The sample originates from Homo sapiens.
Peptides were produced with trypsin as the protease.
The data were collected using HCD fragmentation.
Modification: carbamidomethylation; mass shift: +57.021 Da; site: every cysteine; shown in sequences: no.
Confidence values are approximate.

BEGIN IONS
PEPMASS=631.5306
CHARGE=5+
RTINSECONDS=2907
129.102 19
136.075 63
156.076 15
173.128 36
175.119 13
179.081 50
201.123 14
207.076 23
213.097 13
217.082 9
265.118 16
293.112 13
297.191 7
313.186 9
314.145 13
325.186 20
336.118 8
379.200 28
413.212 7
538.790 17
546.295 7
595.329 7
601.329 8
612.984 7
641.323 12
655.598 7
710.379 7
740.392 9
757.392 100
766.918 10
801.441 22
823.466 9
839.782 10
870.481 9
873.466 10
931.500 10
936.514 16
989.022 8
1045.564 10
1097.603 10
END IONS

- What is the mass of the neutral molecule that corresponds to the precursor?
  Neutral mass = 5 × (m/z − 1.00728) = 3152.617 Da.

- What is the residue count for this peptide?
  Residue count: 27.

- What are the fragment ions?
  175.12: y1
546.30: y4
757.39: y6
379.20: y6^2
870.48: y7
1097.60: y9
989.02: y17^2
1045.56: y18^2
801.44: y21^3
839.78: y22^3
873.47: y23^3
207.08: b1
336.12: b2
179.08: a1
173.13: internal SL-28
201.12: internal SL
217.08: internal ES
313.19: internal PSK
325.19: internal IPN
136.08: Imm-Y

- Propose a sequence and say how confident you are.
  [Carbamyl]-YESLTDPSKLDSGKELHINLIPNKQDR (0.99)

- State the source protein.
  Heat shock protein HSP 90-alpha (HSP90AA1, P07900), residues 61 to 87.